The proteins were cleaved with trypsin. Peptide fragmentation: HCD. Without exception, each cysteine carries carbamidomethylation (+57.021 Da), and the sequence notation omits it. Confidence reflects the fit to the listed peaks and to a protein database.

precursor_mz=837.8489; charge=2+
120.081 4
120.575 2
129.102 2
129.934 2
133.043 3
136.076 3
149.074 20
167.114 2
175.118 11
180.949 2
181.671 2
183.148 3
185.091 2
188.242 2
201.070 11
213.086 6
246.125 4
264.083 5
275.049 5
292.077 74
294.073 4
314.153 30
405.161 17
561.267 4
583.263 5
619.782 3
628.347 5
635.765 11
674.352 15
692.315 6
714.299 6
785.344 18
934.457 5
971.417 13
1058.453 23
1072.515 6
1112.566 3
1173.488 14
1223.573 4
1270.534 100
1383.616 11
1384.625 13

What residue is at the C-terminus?
It is arginine (R).

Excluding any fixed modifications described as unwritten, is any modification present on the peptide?
No, none to report.

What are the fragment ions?
imm(C(cam)) 133.043
imm(Y) 136.076
y1 175.118
internal PD-CO 185.091
internal PD 213.086
a2 264.083
b2 292.077
b3 405.161
y4 583.263
y10²⁺ 635.765
y11²⁺ 692.315
y5 714.299
y6 785.344
y7 971.417
y8 1058.453
y9 1173.488
y10 1270.534
y11 1383.616
y11 M+1 1384.625

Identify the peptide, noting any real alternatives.
MCLPDSWAMNMYR (99%)

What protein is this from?
Holliday junction recognition protein (HJURP, Q8NCD3), residues 456 to 468.

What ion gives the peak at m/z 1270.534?
m/z 1270.534 is assigned as y10, that is, the last 10 residues (PDSWAMNMYR), charge 1+.